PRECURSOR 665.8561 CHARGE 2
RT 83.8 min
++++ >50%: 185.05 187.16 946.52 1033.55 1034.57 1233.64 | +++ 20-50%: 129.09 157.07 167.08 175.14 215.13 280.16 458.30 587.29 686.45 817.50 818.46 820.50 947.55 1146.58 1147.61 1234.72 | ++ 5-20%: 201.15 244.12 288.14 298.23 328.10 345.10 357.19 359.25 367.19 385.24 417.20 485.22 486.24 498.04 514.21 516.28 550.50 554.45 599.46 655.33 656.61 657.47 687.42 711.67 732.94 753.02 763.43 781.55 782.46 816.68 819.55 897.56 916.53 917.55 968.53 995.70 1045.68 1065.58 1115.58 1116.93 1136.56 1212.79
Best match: PSLSEMVEVALR (99%)
Formula: C57H99N15O19S
Error: +1.1 ppm
Intensity explained: 60%
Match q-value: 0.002
Organism: Mus musculus
Neutral mass: 1329.698 Da
What each peak is: 175.14 -> y1, 288.14 -> y2, 359.25 -> y3, 458.30 -> y4, 587.29 -> y5, 686.45 -> y6, 817.50 -> y7, 946.52 -> y8, 1033.55 -> y9, 1146.58 -> y10, 1233.64 -> y11, 185.05 -> b2, 298.23 -> b3, 385.24 -> b4, 514.21 -> b5, 167.08 -> b2-18, 280.16 -> b3-18, 367.19 -> b4-18, 157.07 -> a2, 357.19 -> a4, 687.42 -> y6 isotope, 818.46 -> y7 isotope, 947.55 -> y8 isotope, 1034.57 -> y9 isotope, 1147.61 -> y10 isotope, 1234.72 -> y11 isotope

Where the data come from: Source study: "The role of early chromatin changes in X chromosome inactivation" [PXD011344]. Sample organism: Mus musculus. The sample: strain: TX1072 female embryonic stem cell line or derived clone; material: embryonic stem cell nuclear extract; extract: anti-FLAG immunoprecipitation, on-bead digest. Peptides were produced with trypsin as the protease. Peptides were fragmented with HCD and the spectra were recorded on Orbitrap Fusion. Fragment m/z values are accurate only to about 0.5.